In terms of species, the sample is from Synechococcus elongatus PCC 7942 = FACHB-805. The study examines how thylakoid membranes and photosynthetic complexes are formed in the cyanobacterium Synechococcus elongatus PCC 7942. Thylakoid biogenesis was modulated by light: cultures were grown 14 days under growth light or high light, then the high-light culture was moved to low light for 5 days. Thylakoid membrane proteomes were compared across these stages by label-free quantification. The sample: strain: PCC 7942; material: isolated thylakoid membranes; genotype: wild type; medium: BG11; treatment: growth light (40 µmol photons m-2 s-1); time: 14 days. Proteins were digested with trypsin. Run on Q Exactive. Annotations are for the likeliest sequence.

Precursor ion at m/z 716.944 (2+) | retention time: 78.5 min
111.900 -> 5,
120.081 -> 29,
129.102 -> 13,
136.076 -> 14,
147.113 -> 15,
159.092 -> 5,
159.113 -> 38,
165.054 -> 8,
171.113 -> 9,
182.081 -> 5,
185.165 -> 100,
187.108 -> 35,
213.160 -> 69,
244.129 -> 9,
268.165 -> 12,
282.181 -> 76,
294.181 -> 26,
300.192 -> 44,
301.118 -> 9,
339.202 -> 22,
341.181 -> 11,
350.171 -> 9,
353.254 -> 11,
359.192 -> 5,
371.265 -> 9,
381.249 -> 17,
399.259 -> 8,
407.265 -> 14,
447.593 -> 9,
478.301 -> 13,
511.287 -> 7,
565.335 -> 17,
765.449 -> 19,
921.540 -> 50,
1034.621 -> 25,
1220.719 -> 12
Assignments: 147.11 = y1 +K | 294.18 = y2 +F | 407.27 = y3 +L | 478.30 = y4 +A | 565.34 = y5 +S | 765.45 = y7 +SL | 921.54 = y9 +GV | 1034.62 = y10 +L | 1220.72 = y12 +SV | 213.16 = b2 +LV | 300.19 = b3 +S | 399.26 = b4 +V | 129.10 = y1-H2O | 282.18 = b3-H2O | 381.25 = b4-H2O | 185.17 = a2 | 371.27 = a4 | 159.11 = int. VS-CO | 171.11 = int. LG | 187.11 = int. VS | 244.13 = int. GVS | 359.19 = int. SLSA | 120.08 = immonium F
Peptide: LVSVLGVSLSALFK, 99%
Modified residues: none; Intensity explained: 84%; Precursor neutral mass: 1431.873 Da; Order not shown by the fragments: L1-V2, G6-V7, S8-L9